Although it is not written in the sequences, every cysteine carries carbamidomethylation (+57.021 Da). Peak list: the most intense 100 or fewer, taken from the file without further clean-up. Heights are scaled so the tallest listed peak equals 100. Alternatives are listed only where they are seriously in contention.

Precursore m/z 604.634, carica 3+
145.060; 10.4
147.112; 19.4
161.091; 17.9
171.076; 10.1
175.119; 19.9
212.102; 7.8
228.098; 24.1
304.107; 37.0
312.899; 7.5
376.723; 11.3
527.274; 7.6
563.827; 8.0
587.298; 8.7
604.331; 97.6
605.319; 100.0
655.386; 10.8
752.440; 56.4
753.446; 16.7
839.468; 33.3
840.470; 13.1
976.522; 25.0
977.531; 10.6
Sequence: GSTSSTSEVHSPPNVGLR (90%)
Modifications: none | Molecular formula: C74H122N24O29 | Calculated mass: 1810.8810 Da | Matched intensity: 43% | Observed mass: 1810.880 Da
Interpreted peaks: 145.060 b2, 175.119 y1, 212.102 internal PN, 228.098 b3-H2O, 376.723 y7++, 655.386 y6, 752.440 y7, 753.446 y7 iso1, 839.468 y8, 840.470 y8 iso1, 976.522 y9, 977.531 y9 iso1

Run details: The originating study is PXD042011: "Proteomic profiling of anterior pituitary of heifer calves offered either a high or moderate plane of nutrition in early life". Sample organism: Bos taurus. Conditions of this sample: material: anterior pituitary; treatment: high plane of nutrition; time: 21 weeks of age. Cleaved with trypsin. Fragment spectra were generated by HCD and measured on Q Exactive HF.